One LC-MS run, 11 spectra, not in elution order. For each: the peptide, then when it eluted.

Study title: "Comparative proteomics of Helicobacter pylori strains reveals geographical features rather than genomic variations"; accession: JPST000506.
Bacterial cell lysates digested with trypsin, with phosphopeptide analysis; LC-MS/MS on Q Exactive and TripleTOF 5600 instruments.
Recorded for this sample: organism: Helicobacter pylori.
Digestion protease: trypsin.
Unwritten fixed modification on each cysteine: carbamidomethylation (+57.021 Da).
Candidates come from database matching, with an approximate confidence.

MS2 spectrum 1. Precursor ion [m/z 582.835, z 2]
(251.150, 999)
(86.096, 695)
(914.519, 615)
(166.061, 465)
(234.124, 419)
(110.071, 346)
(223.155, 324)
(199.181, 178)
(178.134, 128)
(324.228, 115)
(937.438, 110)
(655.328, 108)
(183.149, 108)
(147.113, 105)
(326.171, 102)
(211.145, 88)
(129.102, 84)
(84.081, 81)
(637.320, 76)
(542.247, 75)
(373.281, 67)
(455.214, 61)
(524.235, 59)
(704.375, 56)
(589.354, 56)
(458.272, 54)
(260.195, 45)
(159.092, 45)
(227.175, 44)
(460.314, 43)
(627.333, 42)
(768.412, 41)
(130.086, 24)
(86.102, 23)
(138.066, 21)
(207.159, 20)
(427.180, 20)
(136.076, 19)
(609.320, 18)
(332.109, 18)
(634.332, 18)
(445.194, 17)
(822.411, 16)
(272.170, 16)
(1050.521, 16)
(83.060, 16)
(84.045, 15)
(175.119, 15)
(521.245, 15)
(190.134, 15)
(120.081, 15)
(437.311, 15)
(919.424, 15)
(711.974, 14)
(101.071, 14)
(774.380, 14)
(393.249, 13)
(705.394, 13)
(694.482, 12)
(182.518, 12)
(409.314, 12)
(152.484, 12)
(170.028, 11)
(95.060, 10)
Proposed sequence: LHPIDESLIK
Estimated confidence: 99%
Other contenders: none in contention
Peak assignments: 147.113 = y1+, 260.195 = y2+, 373.281 = y3+, 460.314 = y4+, 589.354 = y5+, 704.375 = y6+, 914.519 = y8+, 251.150 = b2+, 129.102 = y1-H2O+, 130.086 = y1-NH3+, 774.380 = b7-H2O+, 223.155 = a2+, 183.149 = internal-PI-CO, 211.145 = internal-PI, 326.171 = internal-PID, 332.109 = internal-DES, 445.194 = internal-IDES, 455.214 = internal-PIDE, 542.247 = internal-PIDES, 655.328 = internal-PIDESL, 84.045 = E-H2O immonium, 84.081 = K-NH3 immonium, 86.096 = L/I immonium, 110.071 = H immonium
Further peaks fit a co-eluting peptide: ILDTSINMTR [z=2] - 175.119 = y1+, 227.175 = b2+, 634.332 = y5+, 822.411 = y7+, 937.438 = y8+, 1050.521 = y9+
RT: 5.1 min

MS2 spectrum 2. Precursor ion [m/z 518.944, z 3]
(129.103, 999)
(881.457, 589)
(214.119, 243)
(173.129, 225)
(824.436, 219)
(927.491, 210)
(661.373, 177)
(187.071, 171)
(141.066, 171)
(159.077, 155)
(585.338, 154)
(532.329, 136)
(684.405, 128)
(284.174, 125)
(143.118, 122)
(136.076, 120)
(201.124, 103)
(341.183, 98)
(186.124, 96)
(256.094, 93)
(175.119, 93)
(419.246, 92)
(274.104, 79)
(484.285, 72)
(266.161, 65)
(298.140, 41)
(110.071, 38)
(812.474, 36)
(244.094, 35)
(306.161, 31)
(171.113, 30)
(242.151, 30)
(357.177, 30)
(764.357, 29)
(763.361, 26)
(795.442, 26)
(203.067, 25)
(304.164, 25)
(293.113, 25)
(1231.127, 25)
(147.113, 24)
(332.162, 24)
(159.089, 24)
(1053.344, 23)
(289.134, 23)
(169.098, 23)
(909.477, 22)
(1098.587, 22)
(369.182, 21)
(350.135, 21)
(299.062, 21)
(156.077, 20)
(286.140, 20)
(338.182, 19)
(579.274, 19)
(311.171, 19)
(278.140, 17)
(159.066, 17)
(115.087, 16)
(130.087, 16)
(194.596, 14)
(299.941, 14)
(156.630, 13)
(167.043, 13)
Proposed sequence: ADSLAGIDQVTSLHK
Estimated confidence: 99%
Other contenders: none in contention
Peak assignments: 147.113 = y1+, 284.174 = y2+, 484.285 = y4+, 585.338 = y5+, 684.405 = y6+, 927.491 = y8+, 187.071 = b2+, 274.104 = b3+, 129.103 = y1-H2O+, 130.087 = y1-NH3+, 266.161 = y2-H2O+, 795.442 = y7-NH3+, 909.477 = y8-H2O+, 256.094 = b3-H2O+, 369.182 = b4-H2O+, 159.077 = a2+, 242.151 = internal-LAG, 286.140 = internal-GID, 338.182 = internal-SLH, 357.177 = internal-IDQ, 110.071 = H immonium
RT: 39.7 min

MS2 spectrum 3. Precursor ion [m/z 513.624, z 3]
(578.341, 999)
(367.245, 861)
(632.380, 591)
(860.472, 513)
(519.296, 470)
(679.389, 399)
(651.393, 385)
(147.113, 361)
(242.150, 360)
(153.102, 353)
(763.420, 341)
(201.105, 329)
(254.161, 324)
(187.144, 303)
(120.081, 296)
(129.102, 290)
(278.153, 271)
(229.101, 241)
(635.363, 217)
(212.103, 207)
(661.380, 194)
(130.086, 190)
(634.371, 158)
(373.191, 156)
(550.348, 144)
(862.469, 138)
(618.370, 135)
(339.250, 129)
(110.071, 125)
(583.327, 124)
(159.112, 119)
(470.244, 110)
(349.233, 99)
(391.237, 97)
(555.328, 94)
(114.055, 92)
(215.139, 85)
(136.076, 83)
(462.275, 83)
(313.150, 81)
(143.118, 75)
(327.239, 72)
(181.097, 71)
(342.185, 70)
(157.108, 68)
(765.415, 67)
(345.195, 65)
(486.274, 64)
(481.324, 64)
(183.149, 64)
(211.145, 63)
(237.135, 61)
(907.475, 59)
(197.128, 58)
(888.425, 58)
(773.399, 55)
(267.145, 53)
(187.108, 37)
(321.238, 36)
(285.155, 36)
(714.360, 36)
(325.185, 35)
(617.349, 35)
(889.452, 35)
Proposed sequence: RPIPNTPMLGALMK
Estimated confidence: 99%
Other contenders: none in contention
Peak assignments: 147.113 = y1+, 278.153 = y2+, 391.237 = y3+, 462.275 = y4+, 519.296 = y5+, 632.380 = y6+, 763.420 = y7+, 860.472 = y8+, 254.161 = b2+, 367.245 = b3+, 578.341 = b5+, 679.389 = b6+, 907.475 = b8+, 129.102 = y1-H2O+, 130.086 = y1-NH3+, 237.135 = b2-NH3+, 349.233 = b3-H2O+, 661.380 = b6-H2O+, 339.250 = a3+, 550.348 = a5+, 651.393 = a6+, 183.149 = internal-PI-CO, 201.105 = internal-PM-CO, 211.145 = internal-PI, 212.103 = internal-PN, 229.101 = internal-PM, 242.150 = internal-LGA, 313.150 = internal-PNT, 325.185 = internal-IPN, 342.185 = internal-PML, 373.191 = internal-MLGA, 470.244 = internal-PMLGA, 583.327 = internal-PMLGAL
RT: 80.8 min

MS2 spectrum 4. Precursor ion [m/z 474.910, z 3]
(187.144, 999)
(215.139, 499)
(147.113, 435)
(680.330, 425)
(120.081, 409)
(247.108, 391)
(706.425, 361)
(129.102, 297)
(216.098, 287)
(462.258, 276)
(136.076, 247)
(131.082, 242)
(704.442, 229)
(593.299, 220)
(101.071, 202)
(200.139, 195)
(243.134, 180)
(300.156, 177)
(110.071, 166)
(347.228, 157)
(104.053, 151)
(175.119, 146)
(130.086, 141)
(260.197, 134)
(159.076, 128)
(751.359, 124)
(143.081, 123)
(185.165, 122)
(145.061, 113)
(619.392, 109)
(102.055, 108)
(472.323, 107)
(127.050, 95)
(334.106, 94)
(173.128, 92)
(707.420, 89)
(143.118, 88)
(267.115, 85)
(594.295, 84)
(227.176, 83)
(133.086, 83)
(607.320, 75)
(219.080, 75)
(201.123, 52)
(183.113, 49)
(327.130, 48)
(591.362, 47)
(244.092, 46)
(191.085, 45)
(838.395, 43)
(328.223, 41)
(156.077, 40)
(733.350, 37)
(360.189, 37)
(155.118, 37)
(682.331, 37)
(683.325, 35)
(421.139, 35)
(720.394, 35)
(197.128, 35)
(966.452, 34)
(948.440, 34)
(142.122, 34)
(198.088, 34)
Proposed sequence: TLLEGASASMDSLK
Estimated confidence: 99%
Other contenders: none in contention
Peak assignments: 147.113 = y1+, 260.197 = y2+, 347.228 = y3+, 462.258 = y4+, 593.299 = y5+, 680.330 = y6+, 751.359 = y7+, 838.395 = y8+, 966.452 = y10+, 215.139 = b2+, 328.223 = b3+, 129.102 = y1-H2O+, 130.086 = y1-NH3+, 733.350 = y7-H2O+, 948.440 = y10-H2O+, 197.128 = b2-H2O+, 187.144 = a2+, 198.088 = internal-GAS-H2O, 216.098 = internal-GAS, 300.156 = internal-LEG, 334.106 = internal-SMD, 421.139 = internal-SMDS, 102.055 = E immonium, 104.053 = M immonium
RT: 69.0 min

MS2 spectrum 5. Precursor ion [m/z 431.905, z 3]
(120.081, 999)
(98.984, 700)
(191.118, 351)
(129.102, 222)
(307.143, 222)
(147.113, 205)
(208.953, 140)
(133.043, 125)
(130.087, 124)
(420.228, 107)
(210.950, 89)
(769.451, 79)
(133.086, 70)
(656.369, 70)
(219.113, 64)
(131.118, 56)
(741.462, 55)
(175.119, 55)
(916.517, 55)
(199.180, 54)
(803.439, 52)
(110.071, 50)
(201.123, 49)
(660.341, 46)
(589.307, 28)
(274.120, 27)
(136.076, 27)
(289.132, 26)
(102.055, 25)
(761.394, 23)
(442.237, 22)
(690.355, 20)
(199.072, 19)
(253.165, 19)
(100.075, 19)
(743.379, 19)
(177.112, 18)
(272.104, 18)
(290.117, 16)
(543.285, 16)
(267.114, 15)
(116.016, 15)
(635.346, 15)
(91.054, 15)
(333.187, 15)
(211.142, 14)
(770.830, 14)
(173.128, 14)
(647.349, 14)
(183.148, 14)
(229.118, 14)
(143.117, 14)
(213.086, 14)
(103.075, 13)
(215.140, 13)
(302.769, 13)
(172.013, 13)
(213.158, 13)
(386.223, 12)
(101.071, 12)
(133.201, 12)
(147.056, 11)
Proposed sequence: AFLRGDTLLCK
Estimated confidence: 99%
Other contenders: none in contention
Peak assignments: 147.113 = y1+, 307.143 = y2+, 420.228 = y3+, 219.113 = b2+, 660.341 = b6+, 761.394 = b7+, 129.102 = y1-H2O+, 130.087 = y1-NH3+, 289.132 = y2-H2O+, 290.117 = y2-NH3+, 743.379 = b7-H2O+, 191.118 = a2+, 647.349 = p++, 215.140 = internal-TL, 274.120 = internal-LC, 442.237 = internal-LRGD, 120.081 = F immonium, 133.043 = C(cam) immonium
RT: 22.6 min

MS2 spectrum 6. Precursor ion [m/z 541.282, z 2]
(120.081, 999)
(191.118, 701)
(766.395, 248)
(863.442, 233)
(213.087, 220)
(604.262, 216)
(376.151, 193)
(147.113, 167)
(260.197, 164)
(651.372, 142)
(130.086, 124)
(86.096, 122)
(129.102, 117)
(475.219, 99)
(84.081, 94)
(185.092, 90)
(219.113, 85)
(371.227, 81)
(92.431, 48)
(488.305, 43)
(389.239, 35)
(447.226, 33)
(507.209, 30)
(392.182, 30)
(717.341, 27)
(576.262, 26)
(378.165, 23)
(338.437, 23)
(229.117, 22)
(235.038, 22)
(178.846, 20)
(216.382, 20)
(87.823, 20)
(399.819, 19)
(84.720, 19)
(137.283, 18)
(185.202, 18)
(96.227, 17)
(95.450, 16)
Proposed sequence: AFPDYVEIK
Estimated confidence: 99%
Other contenders: none in contention
Peak assignments: 147.113 = y1+, 260.197 = y2+, 389.239 = y3+, 488.305 = y4+, 651.372 = y5+, 766.395 = y6+, 863.442 = y7+, 219.113 = b2+, 129.102 = y1-H2O+, 130.086 = y1-NH3+, 371.227 = y3-H2O+, 191.118 = a2+, 185.092 = internal-PD-CO, 213.087 = internal-PD, 229.117 = internal-VE, 376.151 = internal-PDY, 378.165 = internal-DYV, 392.182 = internal-YVE, 475.219 = internal-PDYV, 507.209 = internal-DYVE, 604.262 = internal-PDYVE, 717.341 = internal-PDYVEI, 84.081 = K-NH3 immonium, 86.096 = L/I immonium, 120.081 = F immonium
RT: 68.7 min

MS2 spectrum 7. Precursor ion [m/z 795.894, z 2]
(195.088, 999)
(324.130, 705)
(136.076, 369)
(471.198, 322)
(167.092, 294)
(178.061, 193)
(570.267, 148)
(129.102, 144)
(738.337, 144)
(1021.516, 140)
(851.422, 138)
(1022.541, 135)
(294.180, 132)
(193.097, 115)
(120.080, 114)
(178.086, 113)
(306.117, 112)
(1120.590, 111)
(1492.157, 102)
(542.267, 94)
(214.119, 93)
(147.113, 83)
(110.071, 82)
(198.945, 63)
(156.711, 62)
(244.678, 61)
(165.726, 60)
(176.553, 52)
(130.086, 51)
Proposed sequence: GHEFVAVIGEEEFK
Estimated confidence: 99%
Other contenders: none in contention
Peak assignments: 147.113 = y1+, 294.180 = y2+, 738.337 = y6+, 851.422 = y7+, 1021.516 = y9+, 1120.590 = y10+, 195.088 = b2+, 324.130 = b3+, 471.198 = b4+, 570.267 = b5+, 129.102 = y1-H2O+, 130.086 = y1-NH3+, 306.117 = b3-H2O+, 167.092 = a2+, 110.071 = H immonium, 120.080 = F immonium
RT: 74.1 min

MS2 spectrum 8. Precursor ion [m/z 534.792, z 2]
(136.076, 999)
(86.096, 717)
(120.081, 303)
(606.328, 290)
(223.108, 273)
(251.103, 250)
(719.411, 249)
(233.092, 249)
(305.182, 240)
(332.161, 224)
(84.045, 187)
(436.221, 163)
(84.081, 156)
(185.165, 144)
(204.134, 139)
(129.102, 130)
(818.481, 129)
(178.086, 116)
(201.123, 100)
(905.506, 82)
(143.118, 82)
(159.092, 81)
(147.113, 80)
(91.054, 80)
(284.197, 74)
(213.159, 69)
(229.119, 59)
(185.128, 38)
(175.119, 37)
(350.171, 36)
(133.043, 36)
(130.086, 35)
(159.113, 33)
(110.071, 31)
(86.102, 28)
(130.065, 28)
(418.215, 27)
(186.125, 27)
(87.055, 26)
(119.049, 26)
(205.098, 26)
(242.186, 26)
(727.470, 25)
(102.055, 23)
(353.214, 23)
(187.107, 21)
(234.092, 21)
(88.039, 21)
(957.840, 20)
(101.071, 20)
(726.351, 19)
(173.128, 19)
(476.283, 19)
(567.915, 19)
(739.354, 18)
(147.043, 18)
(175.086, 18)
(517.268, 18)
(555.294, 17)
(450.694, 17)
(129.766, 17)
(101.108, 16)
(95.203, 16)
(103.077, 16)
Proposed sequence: YSVIAVMTGK
Estimated confidence: 99%
Other contenders: none in contention
Peak assignments: 147.113 = y1+, 204.134 = y2+, 305.182 = y3+, 436.221 = y4+, 606.328 = y6+, 719.411 = y7+, 818.481 = y8+, 905.506 = y9+, 251.103 = b2+, 350.171 = b3+, 129.102 = y1-H2O+, 130.086 = y1-NH3+, 186.125 = y2-H2O+, 187.107 = y2-NH3+, 418.215 = y4-H2O+, 233.092 = b2-H2O+, 332.161 = b3-H2O+, 223.108 = a2+, 185.128 = internal-IA, 185.165 = internal-VI-CO, 213.159 = internal-VI, 284.197 = internal-VIA, 84.081 = K-NH3 immonium, 86.096 = L/I immonium, 101.108 = K immonium, 136.076 = Y immonium
RT: 71.7 min

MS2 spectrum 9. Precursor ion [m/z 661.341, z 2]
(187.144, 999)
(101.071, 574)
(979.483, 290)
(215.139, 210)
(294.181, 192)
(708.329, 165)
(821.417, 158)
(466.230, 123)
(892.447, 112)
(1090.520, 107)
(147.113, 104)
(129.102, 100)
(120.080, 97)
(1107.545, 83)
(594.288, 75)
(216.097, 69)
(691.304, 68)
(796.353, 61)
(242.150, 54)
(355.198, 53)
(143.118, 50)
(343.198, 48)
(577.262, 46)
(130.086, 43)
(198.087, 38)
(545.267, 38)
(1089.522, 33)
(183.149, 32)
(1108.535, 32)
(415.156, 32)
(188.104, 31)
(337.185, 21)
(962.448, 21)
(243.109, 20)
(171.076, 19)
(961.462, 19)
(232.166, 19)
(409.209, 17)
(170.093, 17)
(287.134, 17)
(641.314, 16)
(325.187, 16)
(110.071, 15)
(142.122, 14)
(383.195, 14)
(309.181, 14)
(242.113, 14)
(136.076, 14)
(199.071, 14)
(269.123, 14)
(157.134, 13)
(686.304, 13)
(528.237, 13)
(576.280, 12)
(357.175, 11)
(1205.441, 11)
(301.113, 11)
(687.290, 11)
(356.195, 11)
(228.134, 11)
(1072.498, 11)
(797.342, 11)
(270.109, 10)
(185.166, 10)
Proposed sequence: TLQSALNQGDFK
Estimated confidence: 99%
Other contenders: none in contention
Peak assignments: 147.113 = y1+, 294.181 = y2+, 409.209 = y3+, 466.230 = y4+, 594.288 = y5+, 708.329 = y6+, 821.417 = y7+, 892.447 = y8+, 979.483 = y9+, 1107.545 = y10+, 215.139 = b2+, 343.198 = b3+, 129.102 = y1-H2O+, 130.086 = y1-NH3+, 576.280 = y5-H2O+, 577.262 = y5-NH3+, 691.304 = y6-NH3+, 962.448 = y9-NH3+, 1089.522 = y10-H2O+, 1090.520 = y10-NH3+, 545.267 = y10-H2O++, 325.187 = b3-H2O+, 187.144 = a2+, 188.104 = internal-QS-CO, 198.087 = internal-QS-H2O, 216.097 = internal-QS, 228.134 = internal-LN, 242.150 = internal-LQ, 243.109 = internal-NQ, 269.123 = internal-QSA-H2O, 287.134 = internal-QSA, 301.113 = internal-QGD, 356.195 = internal-LNQ, 415.156 = internal-NQGD, 101.071 = Q immonium, 120.080 = F immonium
RT: 17.4 min

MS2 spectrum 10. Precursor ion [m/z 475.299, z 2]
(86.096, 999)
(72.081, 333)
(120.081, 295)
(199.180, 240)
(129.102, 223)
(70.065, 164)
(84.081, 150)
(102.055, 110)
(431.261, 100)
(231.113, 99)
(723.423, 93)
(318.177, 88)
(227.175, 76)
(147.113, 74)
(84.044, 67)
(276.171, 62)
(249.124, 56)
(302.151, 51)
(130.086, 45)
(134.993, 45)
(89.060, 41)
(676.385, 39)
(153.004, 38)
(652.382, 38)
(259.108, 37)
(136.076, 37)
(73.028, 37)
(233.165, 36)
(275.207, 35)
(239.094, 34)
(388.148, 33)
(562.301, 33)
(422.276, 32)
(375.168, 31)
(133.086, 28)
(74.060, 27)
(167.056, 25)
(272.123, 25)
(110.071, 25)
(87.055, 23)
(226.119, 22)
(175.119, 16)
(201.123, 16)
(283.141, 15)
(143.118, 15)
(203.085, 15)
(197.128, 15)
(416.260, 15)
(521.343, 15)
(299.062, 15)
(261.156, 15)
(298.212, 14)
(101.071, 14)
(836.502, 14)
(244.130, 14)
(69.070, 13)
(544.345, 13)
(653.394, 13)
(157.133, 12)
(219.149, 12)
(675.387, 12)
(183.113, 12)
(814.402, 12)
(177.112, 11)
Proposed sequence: LLAMVFKK
Estimated confidence: 99%
Other contenders: none in contention
Peak assignments: 147.113 = y1+, 275.207 = y2+, 422.276 = y3+, 521.343 = y4+, 652.382 = y5+, 723.423 = y6+, 836.502 = y7+, 227.175 = b2+, 298.212 = b3+, 675.387 = b6+, 129.102 = y1-H2O+, 130.086 = y1-NH3+, 318.177 = y5-NH3++, 199.180 = a2+, 203.085 = internal-AM, 276.171 = internal-FK, 302.151 = internal-AMV, 72.081 = V immonium, 84.081 = K-NH3 immonium, 86.096 = L/I immonium, 120.081 = F immonium
RT: 8.6 min

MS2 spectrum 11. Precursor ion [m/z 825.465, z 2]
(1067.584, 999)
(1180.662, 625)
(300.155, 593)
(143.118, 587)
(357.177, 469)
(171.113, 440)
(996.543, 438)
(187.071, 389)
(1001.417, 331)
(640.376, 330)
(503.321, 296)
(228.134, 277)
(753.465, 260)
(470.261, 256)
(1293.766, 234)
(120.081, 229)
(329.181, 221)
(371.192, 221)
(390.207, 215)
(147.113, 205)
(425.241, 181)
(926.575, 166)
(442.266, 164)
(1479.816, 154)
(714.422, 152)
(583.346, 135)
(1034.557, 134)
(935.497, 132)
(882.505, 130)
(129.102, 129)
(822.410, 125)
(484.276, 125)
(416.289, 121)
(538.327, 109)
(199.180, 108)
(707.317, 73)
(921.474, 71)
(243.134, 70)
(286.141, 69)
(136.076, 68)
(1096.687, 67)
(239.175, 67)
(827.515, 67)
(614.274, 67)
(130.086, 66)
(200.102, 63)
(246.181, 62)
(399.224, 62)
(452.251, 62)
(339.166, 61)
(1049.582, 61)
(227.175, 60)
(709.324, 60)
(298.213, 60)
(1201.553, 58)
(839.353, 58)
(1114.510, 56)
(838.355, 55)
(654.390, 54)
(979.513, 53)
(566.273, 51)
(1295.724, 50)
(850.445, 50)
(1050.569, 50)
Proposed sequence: AVGELLANELHSGLVK
Estimated confidence: 99%
Other contenders: none in contention
Peak assignments: 147.113 = y1+, 246.181 = y2+, 416.289 = y4+, 503.321 = y5+, 640.376 = y6+, 753.465 = y7+, 882.505 = y8+, 996.543 = y9+, 1067.584 = y10+, 1180.662 = y11+, 1479.816 = y14+, 171.113 = b2+, 228.134 = b3+, 357.177 = b4+, 470.261 = b5+, 583.346 = b6+, 129.102 = y1-H2O+, 130.086 = y1-NH3+, 979.513 = y9-NH3+, 1049.582 = y10-H2O+, 339.166 = b4-H2O+, 452.251 = b5-H2O+, 143.118 = a2+, 329.181 = a4+, 442.266 = a5+, 187.071 = internal-GE, 199.180 = internal-LL-CO, 227.175 = internal-LL, 243.134 = internal-EL, 286.141 = internal-VGE, 298.213 = internal-LLA, 300.155 = internal-GEL, 399.224 = internal-VGEL
RT: 114.5 min